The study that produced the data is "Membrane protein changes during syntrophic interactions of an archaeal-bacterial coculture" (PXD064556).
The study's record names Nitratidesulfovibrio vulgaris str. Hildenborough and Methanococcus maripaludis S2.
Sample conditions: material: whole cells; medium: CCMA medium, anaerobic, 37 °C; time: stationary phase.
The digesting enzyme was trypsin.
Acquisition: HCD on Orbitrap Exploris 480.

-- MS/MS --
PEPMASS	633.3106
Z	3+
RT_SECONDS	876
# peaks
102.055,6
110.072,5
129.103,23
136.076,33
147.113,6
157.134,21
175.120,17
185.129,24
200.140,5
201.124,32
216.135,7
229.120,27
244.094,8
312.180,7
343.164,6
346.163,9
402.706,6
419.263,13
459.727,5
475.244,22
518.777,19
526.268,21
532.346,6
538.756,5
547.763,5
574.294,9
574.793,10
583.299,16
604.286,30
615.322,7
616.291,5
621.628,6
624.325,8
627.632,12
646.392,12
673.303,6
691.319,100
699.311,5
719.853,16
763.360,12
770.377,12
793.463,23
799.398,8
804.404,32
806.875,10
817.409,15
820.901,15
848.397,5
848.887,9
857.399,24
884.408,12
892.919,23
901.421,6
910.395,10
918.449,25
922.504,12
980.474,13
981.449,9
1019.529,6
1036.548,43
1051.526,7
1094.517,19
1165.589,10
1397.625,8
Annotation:
* 175.12 = y1 +R
* 312.18 = y2 +H
* 475.24 = y3 +Y
* 604.29 = y4 +E
* 691.32 = y5 +S
* 346.16 = y5 2+
* 804.40 = y6 +L
* 402.71 = y6 2+
* 918.45 = y7 +N
* 459.73 = y7 2+
* 1397.63 = y12
* 699.31 = y12 2+
* 763.36 = y13 2+ +K
* 806.88 = y14 2+ +S
* 857.40 = y15 2+ +T
* 892.92 = y16 2+ +A
* 185.13 = b2 +IA
* 817.41 = b9
* 980.47 = b10 +Y
* 1094.52 = b11 +N
* 547.76 = b11 2+
* 673.30 = y5-H2O
* 901.42 = y7-NH3
* 848.40 = y15-H2O 2+
* 848.89 = y15-NH3 2+
* 884.41 = y16-NH3 2+
* 799.40 = b9-H2O
* 538.76 = b11-H2O 2+
* 157.13 = a2
* 627.63 = precursor-NH3 3+
* 201.12 = internal-LS
* 216.14 = internal-SK
* 102.06 = Imm-E
* 110.07 = Imm-H
* 136.08 = Imm-Y
Call: IATSKGDGSYNLSEYHR (99%)
Modifications: none
Elemental formula: C81H124N24O29
Precursor error: +7.0 ppm
Bonds covered: 13 of 16
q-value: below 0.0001
Protein: Lipoprotein, putative (DVU_3128, Q726I0)
Protein's organism: Nitratidesulfovibrio vulgaris
Precursor neutral mass: 1896.910 Da
Probable co-eluting peptide: VENEFNIGSKK (2+), giving y1 147.11, b2 229.12, b3 343.16, y4 419.26, y5 532.35, y6 646.39, y7 793.46, y8 922.50, y9 1036.55, y10 1165.59